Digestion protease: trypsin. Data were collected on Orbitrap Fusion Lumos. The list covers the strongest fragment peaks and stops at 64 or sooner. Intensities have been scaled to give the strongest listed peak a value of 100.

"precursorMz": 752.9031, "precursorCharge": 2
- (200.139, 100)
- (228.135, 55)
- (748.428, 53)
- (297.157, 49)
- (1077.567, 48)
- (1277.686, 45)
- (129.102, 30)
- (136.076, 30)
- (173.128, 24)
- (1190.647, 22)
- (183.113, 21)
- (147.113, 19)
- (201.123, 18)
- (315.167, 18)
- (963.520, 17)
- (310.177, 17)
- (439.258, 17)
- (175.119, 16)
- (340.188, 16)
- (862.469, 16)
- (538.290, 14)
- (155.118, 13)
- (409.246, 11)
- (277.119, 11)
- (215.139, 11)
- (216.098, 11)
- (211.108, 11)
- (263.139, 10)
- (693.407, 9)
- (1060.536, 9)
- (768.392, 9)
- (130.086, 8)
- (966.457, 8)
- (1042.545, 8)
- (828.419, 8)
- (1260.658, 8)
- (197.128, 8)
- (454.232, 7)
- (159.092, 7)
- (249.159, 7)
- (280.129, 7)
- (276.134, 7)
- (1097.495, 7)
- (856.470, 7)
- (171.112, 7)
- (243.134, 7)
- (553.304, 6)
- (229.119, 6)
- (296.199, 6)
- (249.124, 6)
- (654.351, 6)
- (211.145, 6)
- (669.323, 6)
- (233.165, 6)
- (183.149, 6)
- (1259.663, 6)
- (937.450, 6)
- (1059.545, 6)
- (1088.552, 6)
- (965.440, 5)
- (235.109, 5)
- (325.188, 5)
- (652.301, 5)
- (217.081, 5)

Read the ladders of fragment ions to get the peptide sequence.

From precursor m/z 752.9031 and charge 2+, the neutral mass comes to 1503.792 Da.

y series, C-terminal residue first, counted from water plus a proton (19.018):
y1 147.113: +128.095 = K
y2 310.177: +163.064 = Y
y3 409.246: +99.069 = V
y4 538.290: +129.044 = E
y6 748.428: +210.138 = possibly L/I + P
y7 862.469: +114.041 = N
y8 963.520: +101.051 = T
y9 1077.567: +114.047 = N
y10 1190.647: +113.080 = L/I
y11 1277.686: +87.039 = S
What remains between the final y ion and the whole peptide (MH+)? 227.11 = possibly L/I + N, or Q + V

Start at 1.007 (a proton) and follow the b series from the N-terminus:
b2 228.135: +227.128 = possibly A + R, or L/I + N, or Q + V
b3 315.167: +87.032 = S

Partial sequence: (227.128 Da)SLNTN(210.138 Da)EVYK. Any L could be I.

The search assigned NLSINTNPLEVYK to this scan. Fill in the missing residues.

227.128 = NL (calculated 227.127)
210.138 = PL (calculated 210.137)
Its calculated mass is 1503.793 Da, and the precursor gives 1503.792.

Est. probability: 99%
What each peak is:
129.102 y1-H2O
130.086 y1-NH3
136.076 Imm-Y
147.113 y1
173.128 int. LS-CO
183.113 int. LS-H2O
183.149 int. PL-CO
200.139 a2
201.123 int. LS
211.108 b2-NH3
211.145 int. PL
215.139 int. LE-CO
216.098 int. NT
228.135 b2
229.119 int. EV
243.134 int. LE
263.139 int. VY
297.157 b3-H2O
310.177 y2
315.167 b3
325.188 int. NPL
340.188 int. PLE
409.246 y3
439.258 int. PLEV
454.232 int. NPLE
538.290 y4
748.428 y6
862.469 y7
963.520 y8
1059.545 y9-H2O
1060.536 y9-NH3
1077.567 y9
1190.647 y10
1259.663 y11-H2O
1260.658 y11-NH3
1277.686 y11